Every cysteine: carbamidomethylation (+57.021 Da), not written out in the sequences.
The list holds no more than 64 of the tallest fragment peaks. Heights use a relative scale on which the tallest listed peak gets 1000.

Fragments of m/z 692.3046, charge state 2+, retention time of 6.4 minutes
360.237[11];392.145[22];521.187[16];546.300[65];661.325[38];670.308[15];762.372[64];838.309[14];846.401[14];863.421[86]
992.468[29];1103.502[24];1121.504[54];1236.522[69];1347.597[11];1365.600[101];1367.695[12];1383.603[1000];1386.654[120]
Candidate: FDEETTN(deam)GEGRK, probability 99%
PTMs: deamidation on N7; Monoisotopic mass: 1382.5950 Da; Error: -0.3 ppm; Explained intensity: 85%; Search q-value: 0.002
Peaks accounted for:
- y3, 360.237
- b3, 392.145
- b4, 521.187
- y5, 546.300
- y6, 661.325
- y7, 762.372
- b7, 838.309
- y8-NH3, 846.401
- y8, 863.421
- y9, 992.468
- y10-H2O, 1103.502
- y10, 1121.504
- y11, 1236.522
- precursor, 1383.603

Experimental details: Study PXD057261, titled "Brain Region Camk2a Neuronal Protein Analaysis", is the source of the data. The sample under study is from Mus musculus. Conditions of this sample: extract: BONCAT-labelled protein enrichment (DBCO beads). Digested with trypsin. The peptides were measured on timsTOF Pro.